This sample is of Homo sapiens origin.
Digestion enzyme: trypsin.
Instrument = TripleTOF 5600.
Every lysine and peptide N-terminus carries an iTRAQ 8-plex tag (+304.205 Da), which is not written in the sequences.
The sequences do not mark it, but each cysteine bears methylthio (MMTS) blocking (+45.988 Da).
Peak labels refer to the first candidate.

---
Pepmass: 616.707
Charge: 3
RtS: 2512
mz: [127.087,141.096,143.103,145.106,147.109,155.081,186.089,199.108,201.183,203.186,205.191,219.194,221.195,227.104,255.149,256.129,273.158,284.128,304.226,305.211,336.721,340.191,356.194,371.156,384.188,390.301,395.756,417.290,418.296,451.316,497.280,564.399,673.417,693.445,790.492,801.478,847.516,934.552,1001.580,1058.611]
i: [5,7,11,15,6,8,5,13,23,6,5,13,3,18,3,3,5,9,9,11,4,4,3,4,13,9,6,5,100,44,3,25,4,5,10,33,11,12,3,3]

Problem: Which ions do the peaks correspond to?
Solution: b1 418.296, y1 451.316, b5 801.478, y2 564.399, PE internal 227.104, PTGQ internal 384.188, PT internal 199.108, y6 934.552, whole tag 305.211, y5 847.516, y4 790.492, a1 390.301, GP internal 155.081, y4^2 395.756, GP-CO internal 127.087, y3 693.445, SGPE internal 371.156, b4 673.417, PTG internal 256.129, b8 1058.611, b7 1001.580

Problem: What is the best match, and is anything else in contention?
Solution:
- LPTGQISGPEIK - 99%

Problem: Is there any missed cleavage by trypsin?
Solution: Zero missed sites.

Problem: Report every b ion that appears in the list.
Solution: b1, b4, b5, b7 and b8.

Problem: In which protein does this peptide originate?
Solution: Neuroblast differentiation-associated protein AHNAK (AHNAK, Q09666), residues 5513 to 5524.

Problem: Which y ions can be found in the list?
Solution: y1, y2, y3, y4, y5 and y6.